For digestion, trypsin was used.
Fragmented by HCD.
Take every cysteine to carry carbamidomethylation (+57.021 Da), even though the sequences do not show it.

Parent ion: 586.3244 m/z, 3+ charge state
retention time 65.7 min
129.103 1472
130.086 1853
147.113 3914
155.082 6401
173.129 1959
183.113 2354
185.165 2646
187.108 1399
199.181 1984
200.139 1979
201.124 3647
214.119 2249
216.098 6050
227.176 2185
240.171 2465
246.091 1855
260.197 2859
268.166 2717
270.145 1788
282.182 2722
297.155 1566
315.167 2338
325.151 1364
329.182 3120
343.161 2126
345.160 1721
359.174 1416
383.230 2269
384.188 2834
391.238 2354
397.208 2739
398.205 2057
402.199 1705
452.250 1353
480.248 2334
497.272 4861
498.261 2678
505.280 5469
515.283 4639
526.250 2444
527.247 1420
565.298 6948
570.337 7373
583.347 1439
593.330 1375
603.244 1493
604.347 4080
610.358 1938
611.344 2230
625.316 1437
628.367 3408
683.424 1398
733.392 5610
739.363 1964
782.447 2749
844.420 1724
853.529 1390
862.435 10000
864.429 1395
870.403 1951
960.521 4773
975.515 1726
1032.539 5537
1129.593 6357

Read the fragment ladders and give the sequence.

The precursor m/z of 586.3244 at charge 3+ translates to a neutral mass of 1755.951 Da.

y series (read from the C-terminus; start 19.018, water plus a proton):
y1 147.113: +128.095 = K
y2 260.197: +113.084 = L/I
y3 391.238: +131.041 = M
y4 505.280: +114.042 = N
y5 604.347: +99.067 = V
y6 733.392: +129.045 = E
y7 862.435: +129.043 = E
y8 975.515: +113.080 = L/I
y9 1032.539: +57.024 = G
y10 1129.593: +97.054 = P
What is left from the last y ion to MH+: 627.37 = an unread stretch

Take a proton (1.007) as the start and read the b series from the N-terminus:
b2 201.124: +200.117 = a gap that fits L/I + S, or T + V (order open)
b? 515.283: +314.159 = a gap that fits K + W (order open)
b? 628.367: +113.084 = L/I
b? 782.447: +154.080 = a gap that fits G + P (order open)

These steps get as far as [200.117][314.159]LPGLEEVNMLK, leaving the gaps open. Mass does not tell L from I, so L stands for either.

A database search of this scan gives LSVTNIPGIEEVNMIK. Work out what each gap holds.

- LS: calculated 200.116, observed 200.117
- VTN: calculated 314.159, observed 314.159
Total: 1755.944 Da calculated, 1755.951 Da from the precursor.

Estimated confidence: confident, 99%
Labelled peaks: 129.103 = y1-H2O, 130.086 = y1-NH3, 147.113 = y1, 155.082 = internal PG, 173.129 = a2, 183.113 = b2-H2O, 187.108 = internal SV, 201.124 = b2, 214.119 = internal VN, 216.098 = internal TN, 246.091 = internal NM, 260.197 = y2, 268.166 = internal IPG, 282.182 = b3-H2O, 297.155 = internal VTN-H2O, 315.167 = internal VTN, 325.151 = internal EVN-H2O, 329.182 = internal TNI, 343.161 = internal EVN, 345.160 = internal VNM, 359.174 = internal NMI, 383.230 = b4-H2O, 391.238 = y3, 397.208 = internal PGIE, 402.199 = internal SVTN, 497.272 = b5-H2O, 498.261 = b5-NH3, 505.280 = y4, 515.283 = b5, 526.250 = internal PGIEE, 565.298 = y10^2+, 604.347 = y5, 610.358 = b6-H2O, 611.344 = b6-NH3, 625.316 = internal PGIEEV, 628.367 = b6, 733.392 = y6, 782.447 = b8, 844.420 = y7-H2O, 862.435 = y7, 975.515 = y8, 1032.539 = y9, 1129.593 = y10